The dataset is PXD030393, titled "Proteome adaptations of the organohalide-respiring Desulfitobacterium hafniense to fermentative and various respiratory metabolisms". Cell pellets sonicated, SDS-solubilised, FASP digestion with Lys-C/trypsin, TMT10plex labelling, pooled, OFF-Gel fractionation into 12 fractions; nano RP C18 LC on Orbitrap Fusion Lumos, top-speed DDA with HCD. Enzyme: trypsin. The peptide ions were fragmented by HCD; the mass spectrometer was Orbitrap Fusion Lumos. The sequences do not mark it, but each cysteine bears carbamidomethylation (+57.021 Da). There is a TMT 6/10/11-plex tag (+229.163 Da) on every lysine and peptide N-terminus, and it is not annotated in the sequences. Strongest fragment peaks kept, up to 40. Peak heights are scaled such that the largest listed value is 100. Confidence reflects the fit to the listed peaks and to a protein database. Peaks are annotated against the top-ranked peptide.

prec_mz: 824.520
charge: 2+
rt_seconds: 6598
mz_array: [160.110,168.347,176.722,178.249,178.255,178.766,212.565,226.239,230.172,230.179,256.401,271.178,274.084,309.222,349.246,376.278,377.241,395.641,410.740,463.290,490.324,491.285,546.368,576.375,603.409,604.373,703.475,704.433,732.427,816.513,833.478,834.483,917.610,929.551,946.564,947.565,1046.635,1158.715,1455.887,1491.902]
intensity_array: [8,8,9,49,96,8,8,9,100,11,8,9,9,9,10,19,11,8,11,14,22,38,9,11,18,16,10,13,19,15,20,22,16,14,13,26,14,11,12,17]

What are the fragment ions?
376.278 = y1; 490.324 = y2; 603.409 = y3; 377.241 = b1; 491.285 = b2; 604.373 = b3; 732.427 = b4; 833.478 = b5; 946.564 = b6; 1158.715 = b8; 349.246 = a1; 463.290 = a2; 576.375 = a3; 704.433 = a4; 230.172 = cleaved tag

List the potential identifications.
FNLQTIVLNK
Chance of being right: 0.99
Other possibilities: none found

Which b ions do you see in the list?
b1, b2, b3, b4, b5, b6 and b8.

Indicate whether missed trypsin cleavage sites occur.
None present.